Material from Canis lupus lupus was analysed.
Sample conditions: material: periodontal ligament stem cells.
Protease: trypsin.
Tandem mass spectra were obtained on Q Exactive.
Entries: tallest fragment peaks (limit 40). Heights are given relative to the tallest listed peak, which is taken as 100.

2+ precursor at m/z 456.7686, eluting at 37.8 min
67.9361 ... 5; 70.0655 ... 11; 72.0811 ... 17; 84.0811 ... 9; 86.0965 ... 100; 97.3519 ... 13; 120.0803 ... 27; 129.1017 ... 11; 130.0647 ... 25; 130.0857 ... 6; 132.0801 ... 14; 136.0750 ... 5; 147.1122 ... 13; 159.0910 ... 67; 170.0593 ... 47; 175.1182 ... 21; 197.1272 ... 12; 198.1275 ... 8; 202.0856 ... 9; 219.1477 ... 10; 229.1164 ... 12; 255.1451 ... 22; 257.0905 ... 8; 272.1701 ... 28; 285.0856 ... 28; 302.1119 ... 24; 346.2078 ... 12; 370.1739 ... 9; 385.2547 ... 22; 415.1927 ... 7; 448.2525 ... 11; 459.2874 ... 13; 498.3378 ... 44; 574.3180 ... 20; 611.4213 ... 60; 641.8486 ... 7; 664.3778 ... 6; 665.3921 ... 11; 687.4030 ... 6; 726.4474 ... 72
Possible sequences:
1) WDLLIPR [99%]
Mods: none
Formula: C44H69N11O10
Share of listed intensity explained: 59%
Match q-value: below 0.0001
Order not shown by the fragments: none
Annotation: 175.1182 is y_1; 272.1701 is y_2; 385.2547 is y_3; 498.3378 is y_4; 611.4213 is y_5; 726.4474 is y_6; 302.1119 is b_2; 415.1927 is b_3; 255.1451 is y_2-NH3; 448.2525 is precursor-NH3++; 229.1164 is internal DL; 70.0655 is imm(P); 86.0965 is imm(L/I); 159.0910 is imm(W)